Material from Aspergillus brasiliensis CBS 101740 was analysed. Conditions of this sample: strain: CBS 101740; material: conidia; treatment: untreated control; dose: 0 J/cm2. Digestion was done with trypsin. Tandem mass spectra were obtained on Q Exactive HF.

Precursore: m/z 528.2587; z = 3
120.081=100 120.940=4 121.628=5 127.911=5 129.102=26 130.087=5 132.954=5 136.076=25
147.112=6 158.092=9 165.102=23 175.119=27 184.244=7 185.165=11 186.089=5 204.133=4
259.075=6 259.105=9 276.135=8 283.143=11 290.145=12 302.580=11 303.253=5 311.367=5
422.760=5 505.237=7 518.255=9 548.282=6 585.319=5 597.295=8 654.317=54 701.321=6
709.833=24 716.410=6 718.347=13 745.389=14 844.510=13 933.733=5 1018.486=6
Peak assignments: 120.081 = Imm-F | 136.076 = Imm-Y | 158.092 = y1-NH3 | 175.119 = y1 | 186.089 = int(NA) | 259.105 = b2-NH3 | 276.135 = b2 | 290.145 = y2 | 505.237 = y8++ | 518.255 = y4 | 597.295 = y10++ | 654.317 = y11++ | 709.833 = y12-NH3++ | 718.347 = y12++
Ranking:
1) FQNAIYRGDVEDR (0.99)
Theoretical neutral mass: 1581.7536 Da
Precursor error: +0.4 ppm
Share of listed intensity explained: 60%
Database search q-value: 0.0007
Taxon: Aspergillus brasiliensis
Order not fixed by the main ion series: A4-I5, Y6-D9, V10-E11